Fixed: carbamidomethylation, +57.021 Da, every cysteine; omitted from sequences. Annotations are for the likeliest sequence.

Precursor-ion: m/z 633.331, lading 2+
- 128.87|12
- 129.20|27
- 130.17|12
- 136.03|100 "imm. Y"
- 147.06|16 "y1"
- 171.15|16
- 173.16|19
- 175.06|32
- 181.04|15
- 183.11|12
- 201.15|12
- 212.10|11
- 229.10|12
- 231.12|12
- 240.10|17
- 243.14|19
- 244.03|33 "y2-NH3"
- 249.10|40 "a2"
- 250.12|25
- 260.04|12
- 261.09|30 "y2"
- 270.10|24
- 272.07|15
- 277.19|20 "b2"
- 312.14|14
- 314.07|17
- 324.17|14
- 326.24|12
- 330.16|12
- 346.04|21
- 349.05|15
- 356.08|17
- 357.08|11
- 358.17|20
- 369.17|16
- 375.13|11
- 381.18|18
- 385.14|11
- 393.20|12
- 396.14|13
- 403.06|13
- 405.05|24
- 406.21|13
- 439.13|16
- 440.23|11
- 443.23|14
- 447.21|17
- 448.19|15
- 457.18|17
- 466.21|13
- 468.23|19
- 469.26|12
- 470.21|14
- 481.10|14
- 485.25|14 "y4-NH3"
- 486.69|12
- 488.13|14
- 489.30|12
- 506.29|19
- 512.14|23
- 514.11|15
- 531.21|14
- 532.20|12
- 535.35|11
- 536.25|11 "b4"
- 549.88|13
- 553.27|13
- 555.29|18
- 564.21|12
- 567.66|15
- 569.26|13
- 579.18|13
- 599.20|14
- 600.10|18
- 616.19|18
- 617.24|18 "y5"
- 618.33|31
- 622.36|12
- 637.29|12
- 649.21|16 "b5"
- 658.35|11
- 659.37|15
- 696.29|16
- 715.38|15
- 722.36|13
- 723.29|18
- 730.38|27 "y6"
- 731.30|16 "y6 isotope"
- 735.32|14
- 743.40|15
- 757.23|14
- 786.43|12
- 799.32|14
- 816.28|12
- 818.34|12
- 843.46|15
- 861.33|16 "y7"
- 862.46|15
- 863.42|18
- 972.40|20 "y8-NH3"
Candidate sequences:
  LYQMIDQINK, almost certain, 99%
Mods: none; Theoretical neutral mass: 1264.6486 Da; Explained intensity: 22%; Backbone bonds with an ion: 6 of 9; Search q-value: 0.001; Neutral mass: 1264.647 Da

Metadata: Sample species: Trichodesmium erythraeum IMS101. Sample conditions: strain: IMS101. Protease for the digest: trypsin. The mass spectrometer was Orbitrap Fusion. MS2 resolution: low (0.5 m/z tolerance).